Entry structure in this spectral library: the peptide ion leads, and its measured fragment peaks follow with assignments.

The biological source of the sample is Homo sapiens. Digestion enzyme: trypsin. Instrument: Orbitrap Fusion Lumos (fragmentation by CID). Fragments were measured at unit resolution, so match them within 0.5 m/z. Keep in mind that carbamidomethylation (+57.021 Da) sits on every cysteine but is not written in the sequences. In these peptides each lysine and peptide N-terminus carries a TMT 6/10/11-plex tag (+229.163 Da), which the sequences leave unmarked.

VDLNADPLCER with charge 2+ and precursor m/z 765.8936
230.17 (13),
329.30 (19) [b(1)],
376.35 (12),
444.36 (95) [b(2)],
477.44 (11),
557.46 (23) [b(3)],
614.43 (16),
653.35 (25) [b(4)-H2O],
657.44 (21) [y(5)-NH3],
671.49 (28) [b(4)],
674.49 (999) [y(5)],
701.58 (12),
702.57 (13),
707.61 (11),
720.43 (13),
734.06 (12),
742.34 (53) [b(5)],
743.89 (13),
744.75 (20),
747.91 (14),
748.93 (17),
757.25 (58) [precursor-H2O++],
785.59 (18),
840.47 (17),
856.85 (36),
857.58 (959) [b(6)],
889.91 (14),
974.52 (21) [y(8)],
1067.69 (20) [b(8)],
1087.60 (77) [y(9)],
1202.64 (34) [y(10)],
1356.77 (25) [b(10)],
1372.76 (17),
1373.77 (18),
1375.75 (15)
ID confidence: very strong, 99%

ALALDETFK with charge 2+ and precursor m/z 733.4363
301.29 (183) [b(1)],
376.35 (326) [y(1)],
383.32 (324),
414.35 (213) [b(2)],
485.35 (281) [b(3)],
539.39 (173),
598.49 (183) [b(4)],
624.50 (272) [y(3)],
644.19 (225),
673.22 (265),
701.52 (171),
709.78 (355),
711.49 (159),
712.20 (578),
713.61 (899) [b(5)],
715.54 (181),
717.59 (999),
721.61 (156),
724.60 (358) [precursor-H2O++],
753.52 (541) [y(4)],
765.52 (396),
818.44 (185),
827.55 (286),
842.62 (178) [b(6)],
848.62 (474),
865.36 (156),
868.54 (303) [y(5)],
886.32 (313),
929.09 (282),
946.10 (243),
965.69 (152),
967.11 (601),
981.68 (257) [y(6)],
1052.64 (324) [y(7)],
1094.20 (429),
1165.72 (205) [y(8)],
1236.85 (153),
1307.81 (223),
1308.85 (239),
1311.76 (183)
ID confidence: very strong, 99%